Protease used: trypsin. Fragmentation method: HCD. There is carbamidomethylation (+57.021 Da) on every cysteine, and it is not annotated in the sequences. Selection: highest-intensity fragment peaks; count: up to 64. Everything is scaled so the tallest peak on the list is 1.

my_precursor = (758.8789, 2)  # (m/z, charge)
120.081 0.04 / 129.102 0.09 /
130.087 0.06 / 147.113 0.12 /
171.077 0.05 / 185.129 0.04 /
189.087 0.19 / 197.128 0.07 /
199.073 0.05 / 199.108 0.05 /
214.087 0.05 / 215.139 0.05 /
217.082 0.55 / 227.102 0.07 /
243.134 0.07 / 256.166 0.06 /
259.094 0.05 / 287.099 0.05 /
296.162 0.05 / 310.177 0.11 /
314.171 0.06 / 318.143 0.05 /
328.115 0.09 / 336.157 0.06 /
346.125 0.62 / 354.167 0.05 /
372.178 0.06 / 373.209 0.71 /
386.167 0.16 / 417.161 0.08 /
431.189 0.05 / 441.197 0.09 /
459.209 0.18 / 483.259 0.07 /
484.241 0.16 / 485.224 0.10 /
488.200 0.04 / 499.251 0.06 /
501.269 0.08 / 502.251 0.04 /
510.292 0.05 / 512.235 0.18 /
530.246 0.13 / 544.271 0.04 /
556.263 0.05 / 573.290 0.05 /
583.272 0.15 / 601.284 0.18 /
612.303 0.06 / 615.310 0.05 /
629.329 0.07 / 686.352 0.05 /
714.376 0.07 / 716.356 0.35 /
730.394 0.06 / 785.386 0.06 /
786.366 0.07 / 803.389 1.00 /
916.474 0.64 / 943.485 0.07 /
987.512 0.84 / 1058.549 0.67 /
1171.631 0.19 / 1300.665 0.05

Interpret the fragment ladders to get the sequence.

A precursor at m/z 758.8789 with charge 2+ means a neutral mass of 1515.743 Da.

y ladder as read from the C-terminus, with water plus a proton (19.018) as the base:
y1 147.113: +128.095 = K
y3 373.209: +226.096 = maybe E + P; order not shown
y4 501.269: +128.060 = Q
y5 629.329: +128.060 = Q
y6 716.356: +87.027 = S
y7 803.389: +87.033 = S
y8 916.474: +113.085 = L/I
y9 987.512: +71.038 = A
y10 1058.549: +71.037 = A
y11 1171.631: +113.082 = L/I
y12 1300.665: +129.034 = E
Difference between MH+ and the last y ion: 216.09 = maybe D + T, or E + S; order not shown

b ladder (N-terminus first), start = proton (1.007):
b2 217.082: +216.075 = maybe D + T, or E + S; order not shown
b3 346.125: +129.043 = E
b4 459.209: +113.084 = L/I
b5 530.246: +71.037 = A
b6 601.284: +71.038 = A

Putting the steps together: <216.075>ELAALSSQQ<226.096>K. This is not a full sequence. I and L are not distinguished.

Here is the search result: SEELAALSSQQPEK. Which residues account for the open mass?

- SE: calculated 216.075, observed 216.075
- PE: calculated 226.095, observed 226.096
Whole peptide: calculated 1515.742 Da, measured 1515.743.

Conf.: 99%
Labelled peaks: 147.113: y(1), 373.209: y(3), 501.269: y(4), 629.329: y(5), 716.356: y(6), 803.389: y(7), 916.474: y(8), 987.512: y(9), 1058.549: y(10), 1171.631: y(11), 1300.665: y(12), 217.082: b(2), 346.125: b(3), 459.209: b(4), 530.246: b(5), 601.284: b(6), 129.102: y(1)-18, 130.087: y(1)-17, 483.259: y(4)-18, 484.241: y(4)-17, 612.303: y(5)-17, 785.386: y(7)-18, 786.366: y(7)-17, 199.073: b(2)-18, 328.115: b(3)-18, 441.197: b(4)-18, 512.235: b(5)-18, 583.272: b(6)-18, 189.087: a(2), 502.251: a(5), 573.290: a(6), 185.129: LA internal, 199.108: PE-28 internal, 215.139: EL-28 internal, 227.102: PE internal, 243.134: EL internal, 256.166: LAA internal, 259.094: EE internal, 296.162: ELA-18 internal, 314.171: ELA internal, 354.167: EEL-18 internal, 372.178: EEL internal, 431.189: SSQQ internal